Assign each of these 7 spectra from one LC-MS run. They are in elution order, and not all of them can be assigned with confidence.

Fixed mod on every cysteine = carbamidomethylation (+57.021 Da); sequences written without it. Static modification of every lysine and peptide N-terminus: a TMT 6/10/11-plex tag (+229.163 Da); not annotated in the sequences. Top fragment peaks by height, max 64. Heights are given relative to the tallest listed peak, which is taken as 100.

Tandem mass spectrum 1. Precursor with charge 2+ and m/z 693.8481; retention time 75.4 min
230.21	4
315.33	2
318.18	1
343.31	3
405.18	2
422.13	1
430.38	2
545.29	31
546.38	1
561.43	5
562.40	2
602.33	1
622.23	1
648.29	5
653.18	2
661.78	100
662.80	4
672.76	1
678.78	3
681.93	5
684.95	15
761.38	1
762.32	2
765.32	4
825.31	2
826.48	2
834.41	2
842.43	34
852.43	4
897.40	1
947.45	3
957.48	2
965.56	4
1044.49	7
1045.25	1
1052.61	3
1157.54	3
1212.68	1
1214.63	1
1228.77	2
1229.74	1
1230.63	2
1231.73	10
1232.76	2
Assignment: LSN[Deamidated]GYSISCR
Confidence: secure, 99%
Runners-up: nothing close
Precursor error: +0.3 ppm; Backbone bonds with an ion: 8 of 9; Measured neutral mass: 1385.682 Da
Fragment matches:
842.43  y7+
545.29  b3+
684.95  parent-H2O++
1044.49  y9+
965.56  b7+
852.43  b6+
765.32  b5+
343.31  b1+
947.45  b7-H2O+
1052.61  b8+
957.48  y8+
825.31  y7-NH3+
405.18  y3-NH3+
315.33  a1+
602.33  b4+
546.38  b3+ isotope

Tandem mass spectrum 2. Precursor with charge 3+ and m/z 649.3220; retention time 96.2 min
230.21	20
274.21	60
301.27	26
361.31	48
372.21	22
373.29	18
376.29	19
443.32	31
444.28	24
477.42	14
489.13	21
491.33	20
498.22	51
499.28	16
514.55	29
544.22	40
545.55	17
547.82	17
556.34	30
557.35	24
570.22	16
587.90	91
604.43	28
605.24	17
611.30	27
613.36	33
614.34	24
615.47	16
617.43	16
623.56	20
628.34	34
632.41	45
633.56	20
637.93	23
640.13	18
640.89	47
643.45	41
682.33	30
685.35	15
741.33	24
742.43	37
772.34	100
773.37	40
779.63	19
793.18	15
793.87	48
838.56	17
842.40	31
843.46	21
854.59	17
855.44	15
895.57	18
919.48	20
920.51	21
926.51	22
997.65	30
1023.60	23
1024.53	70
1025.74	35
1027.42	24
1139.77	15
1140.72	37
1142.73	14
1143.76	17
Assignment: ADQVEFGQCALHWR
Confidence: secure, 99%
Runners-up: nothing close
Precursor error: -1.3 ppm; Backbone bonds with an ion: 9 of 13; Measured neutral mass: 1944.944 Da
Fragment matches:
772.34  b5+
587.90  y9++
498.22  y3+
361.31  y2+
793.87  b12++
544.22  b3+
773.37  b5+ isotope
842.40  y6+
682.33  y5+
514.55  y8++
611.30  y4+
301.27  b1+
1027.42  y8+
843.46  y6+ isotope
919.48  b6+
499.28  y3+ isotope

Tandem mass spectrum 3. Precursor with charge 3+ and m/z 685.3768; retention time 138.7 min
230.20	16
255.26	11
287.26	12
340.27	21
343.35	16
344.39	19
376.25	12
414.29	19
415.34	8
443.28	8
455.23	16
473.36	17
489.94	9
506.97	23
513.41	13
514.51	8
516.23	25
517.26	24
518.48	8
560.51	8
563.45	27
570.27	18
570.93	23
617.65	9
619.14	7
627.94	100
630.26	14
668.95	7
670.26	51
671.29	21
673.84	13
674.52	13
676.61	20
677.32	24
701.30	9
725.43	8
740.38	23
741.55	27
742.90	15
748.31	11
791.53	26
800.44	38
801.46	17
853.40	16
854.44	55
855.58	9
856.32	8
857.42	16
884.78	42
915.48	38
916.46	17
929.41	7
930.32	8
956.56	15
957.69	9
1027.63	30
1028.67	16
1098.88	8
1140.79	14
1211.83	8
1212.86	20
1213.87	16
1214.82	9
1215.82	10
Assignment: ELASAVDPIEIPFRPGN
Confidence: secure, 99%
Runners-up: nothing close
Precursor error: +1.9 ppm; Backbone bonds with an ion: 8 of 16; Measured neutral mass: 2053.109 Da
Fragment matches:
627.94  y11++ or b10++
670.26  y6-NH3+
884.78  b14++
915.48  b7+
800.44  y7+ or b6+
563.45  b9++
677.32  y12++
506.97  b8++
671.29  y6-NH3+ isotope
344.39  y6++
570.27  y10++
916.46  b7+ isotope
630.26  b4+
287.26  y3+
701.30  b5+
443.28  y4+
929.41  y8+

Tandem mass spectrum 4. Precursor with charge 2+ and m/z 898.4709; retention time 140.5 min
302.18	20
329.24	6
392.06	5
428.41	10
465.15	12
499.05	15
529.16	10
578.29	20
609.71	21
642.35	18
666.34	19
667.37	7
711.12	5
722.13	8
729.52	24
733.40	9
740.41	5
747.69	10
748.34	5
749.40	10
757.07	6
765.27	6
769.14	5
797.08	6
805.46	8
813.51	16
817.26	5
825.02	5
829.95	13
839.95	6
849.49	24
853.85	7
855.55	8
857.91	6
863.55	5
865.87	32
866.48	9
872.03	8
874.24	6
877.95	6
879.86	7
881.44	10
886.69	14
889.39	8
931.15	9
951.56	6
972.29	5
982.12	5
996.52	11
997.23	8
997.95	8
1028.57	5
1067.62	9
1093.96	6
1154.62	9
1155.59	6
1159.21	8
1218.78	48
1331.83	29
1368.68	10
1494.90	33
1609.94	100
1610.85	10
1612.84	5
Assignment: VVTISGPDGYIYDPA
Confidence: secure, 99%
Runners-up: nothing close
Precursor error: +1.7 ppm; Backbone bonds with an ion: 9 of 14; Measured neutral mass: 1794.927 Da
Fragment matches:
1609.94  b13+
1218.78  b10+
1494.90  b12+
1331.83  b11+
729.52  b5+
302.18  y3+
578.29  y5+
642.35  b4+
465.15  y4+
1368.68  y13+
428.41  b2+
1610.85  b13+ isotope
529.16  b3+
1067.62  y10+
1154.62  y11+
889.39  parent-H2O++
855.55  a7+
1155.59  y11+ isotope
329.24  b1+

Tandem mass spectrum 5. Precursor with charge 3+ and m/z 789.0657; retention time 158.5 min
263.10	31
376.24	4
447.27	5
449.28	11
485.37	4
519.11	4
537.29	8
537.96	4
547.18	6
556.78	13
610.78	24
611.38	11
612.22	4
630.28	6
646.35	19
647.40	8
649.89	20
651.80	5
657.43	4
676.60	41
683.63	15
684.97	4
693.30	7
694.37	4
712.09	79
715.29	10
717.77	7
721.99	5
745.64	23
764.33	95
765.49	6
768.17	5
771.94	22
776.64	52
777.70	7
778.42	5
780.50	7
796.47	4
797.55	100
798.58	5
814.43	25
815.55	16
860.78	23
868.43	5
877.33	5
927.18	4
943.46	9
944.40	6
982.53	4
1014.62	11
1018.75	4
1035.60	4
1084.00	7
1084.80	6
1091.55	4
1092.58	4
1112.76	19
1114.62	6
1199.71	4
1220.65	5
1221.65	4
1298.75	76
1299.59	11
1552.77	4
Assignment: SSSEVSATLEMAEPAPFAQAL
Confidence: probable, 90%
Runners-up: nothing close
Precursor error: +1.3 ppm; Backbone bonds with an ion: 8 of 20; Measured neutral mass: 2364.175 Da
Fragment matches:
712.09  b12++
776.64  b13++
676.60  b11++
814.43  y8+
610.78  b10++
860.78  b15++
646.35  y6+
815.55  y8+ isotope
1014.62  y10+
943.46  y9+
647.40  y6+ isotope
944.40  y9+ isotope
778.42  a6+
877.33  b7+
1220.65  b10+
1221.65  b10+ isotope
982.53  b17++
796.47  y8-H2O+
1091.55  b9+
376.24  a2+

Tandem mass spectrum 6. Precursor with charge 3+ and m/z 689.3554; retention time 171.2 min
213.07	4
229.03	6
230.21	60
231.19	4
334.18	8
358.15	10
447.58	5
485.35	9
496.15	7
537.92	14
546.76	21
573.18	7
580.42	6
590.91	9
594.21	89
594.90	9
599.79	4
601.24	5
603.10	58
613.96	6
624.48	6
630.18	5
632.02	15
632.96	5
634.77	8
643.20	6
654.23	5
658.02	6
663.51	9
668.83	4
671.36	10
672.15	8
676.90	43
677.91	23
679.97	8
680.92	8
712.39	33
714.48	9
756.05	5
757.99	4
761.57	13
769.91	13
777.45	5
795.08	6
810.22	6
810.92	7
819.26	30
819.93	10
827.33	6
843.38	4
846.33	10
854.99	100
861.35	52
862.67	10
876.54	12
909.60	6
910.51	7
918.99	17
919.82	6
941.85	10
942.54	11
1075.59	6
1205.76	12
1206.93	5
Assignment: MLVGM[Oxidation]VDTIFADVAQPN
Confidence: favoured, 80%
Runners-up: M[Oxidation]LVGMVDTIFADVAQPN (outside chance, 20%)
Localization is not certain.
Measured neutral mass: 2065.044 Da
Fragment matches, assuming the first:
854.99  b14++
594.21  b9-H2O++
230.21  y2+
603.10  b9++
861.35  y8+
676.90  b10++
712.39  b11++
819.26  b13++
546.76  b8++
918.99  b15++
537.92  b8-H2O++
769.91  b12++
1205.76  b9+
876.54  b6+
358.15  y3+
714.48  y7+
643.20  y6+
1075.59  y10+
1206.93  b9+ isotope
777.45  b5+
213.07  y2-NH3+

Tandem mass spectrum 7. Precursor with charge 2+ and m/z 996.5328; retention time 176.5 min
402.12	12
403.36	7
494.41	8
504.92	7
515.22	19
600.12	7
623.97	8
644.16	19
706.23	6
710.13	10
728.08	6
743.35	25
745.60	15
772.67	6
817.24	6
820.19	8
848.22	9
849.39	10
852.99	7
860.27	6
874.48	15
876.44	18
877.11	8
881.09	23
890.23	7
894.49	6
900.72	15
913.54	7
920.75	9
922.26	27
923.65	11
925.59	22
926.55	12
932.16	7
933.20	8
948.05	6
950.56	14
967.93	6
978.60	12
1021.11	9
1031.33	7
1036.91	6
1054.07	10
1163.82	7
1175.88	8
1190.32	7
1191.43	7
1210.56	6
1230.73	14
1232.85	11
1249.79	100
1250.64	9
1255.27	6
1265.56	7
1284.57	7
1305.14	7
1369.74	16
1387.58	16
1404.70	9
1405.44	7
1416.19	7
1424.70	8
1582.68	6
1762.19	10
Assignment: no peptide assigned
Measured neutral mass: 1991.051 Da

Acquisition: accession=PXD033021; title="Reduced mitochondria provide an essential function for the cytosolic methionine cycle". Sample species: Paratrimastix pyriformis. Conditions of this sample: material: cells; tmt channels: differential centrifugation subcellular fractions (LOPIT). The protease here was trypsin. MS instrument: Orbitrap Fusion | fragmentation: CID. The fragment scans are low resolution (about ±0.5 m/z).